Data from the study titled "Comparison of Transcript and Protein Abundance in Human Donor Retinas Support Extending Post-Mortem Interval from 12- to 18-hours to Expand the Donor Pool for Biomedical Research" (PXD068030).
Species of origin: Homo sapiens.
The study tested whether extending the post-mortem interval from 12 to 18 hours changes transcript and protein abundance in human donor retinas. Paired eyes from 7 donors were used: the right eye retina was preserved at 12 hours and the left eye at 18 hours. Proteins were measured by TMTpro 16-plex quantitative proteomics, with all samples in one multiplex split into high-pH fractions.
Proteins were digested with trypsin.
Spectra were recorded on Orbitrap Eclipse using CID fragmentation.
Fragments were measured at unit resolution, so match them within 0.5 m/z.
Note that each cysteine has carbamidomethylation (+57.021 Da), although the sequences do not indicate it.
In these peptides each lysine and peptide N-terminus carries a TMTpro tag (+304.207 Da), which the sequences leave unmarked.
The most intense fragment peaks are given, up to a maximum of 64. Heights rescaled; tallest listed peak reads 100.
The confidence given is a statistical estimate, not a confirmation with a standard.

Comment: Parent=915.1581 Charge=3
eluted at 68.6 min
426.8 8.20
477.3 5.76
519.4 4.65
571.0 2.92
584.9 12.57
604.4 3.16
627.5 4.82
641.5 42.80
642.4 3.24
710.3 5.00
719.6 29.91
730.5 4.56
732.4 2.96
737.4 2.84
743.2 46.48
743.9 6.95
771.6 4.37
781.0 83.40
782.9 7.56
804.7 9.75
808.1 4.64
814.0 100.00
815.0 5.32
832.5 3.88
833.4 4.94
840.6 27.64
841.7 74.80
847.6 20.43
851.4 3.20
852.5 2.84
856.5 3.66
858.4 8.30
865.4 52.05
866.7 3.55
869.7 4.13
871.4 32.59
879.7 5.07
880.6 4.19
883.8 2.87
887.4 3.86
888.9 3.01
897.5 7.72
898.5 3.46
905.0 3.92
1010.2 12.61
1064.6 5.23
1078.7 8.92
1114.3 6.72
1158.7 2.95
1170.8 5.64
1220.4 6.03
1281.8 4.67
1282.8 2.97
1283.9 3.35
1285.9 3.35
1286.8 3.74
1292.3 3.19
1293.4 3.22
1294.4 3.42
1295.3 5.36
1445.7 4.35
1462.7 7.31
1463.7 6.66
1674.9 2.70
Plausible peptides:
#1 KDGQMLPGEDEPLHALVTAN (0.99)
Elemental formula: C107[13C]14H197N27[15N]4O38S; Theoretical neutral mass: 2742.4508 Da; Explained intensity: 62%; Protein's organism: Homo sapiens; Precursor neutral mass: 2742.452 Da; Specificity: one end was not made by the enzyme; Order not shown by the fragments: K1-D2, G3-Q4, P7-E9, P12-L13
Fragment assignments:
426.8 8.20 b2++
477.3 5.76 ?
519.4 4.65 b4++
571.0 2.92 ?
584.9 12.57 b5++
604.4 3.16 ?
627.5 4.82 ?
641.5 42.80 b6++
642.4 3.24 ?
710.3 5.00 ?
719.6 29.91 b14+++
730.5 4.56 ?
732.4 2.96 ?
737.4 2.84 ?
743.2 46.48 b15+++
743.9 6.95 ?
771.6 4.37 ?
781.0 83.40 b16+++
782.9 7.56 b9++
804.7 9.75 ?
808.1 4.64 ?
814.0 100.00 b17+++
815.0 5.32 ?
832.5 3.88 ?
833.4 4.94 ?
840.6 27.64 b10++
841.7 74.80 ?
847.6 20.43 b18+++
851.4 3.20 ?
852.5 2.84 ?
856.5 3.66 ?
858.4 8.30 ?
865.4 52.05 ?
866.7 3.55 ?
869.7 4.13 ?
871.4 32.59 b19+++
879.7 5.07 ?
880.6 4.19 ?
883.8 2.87 ?
887.4 3.86 ?
888.9 3.01 ?
897.5 7.72 ?
898.5 3.46 ?
905.0 3.92 b11++
1010.2 12.61 b13++
1064.6 5.23 y10
1078.7 8.92 b14++
1114.3 6.72 b15++
1158.7 2.95 ?
1170.8 5.64 b16++
1220.4 6.03 b17++
1281.8 4.67 b6
1282.8 2.97 b6 M+1
1283.9 3.35 ?
1285.9 3.35 ?
1286.8 3.74 ?
1292.3 3.19 ?
1293.4 3.22 ?
1294.4 3.42 ?
1295.3 5.36 ?
1445.7 4.35 ?
1462.7 7.31 y14
1463.7 6.66 y14 M+1
1674.9 2.70 ?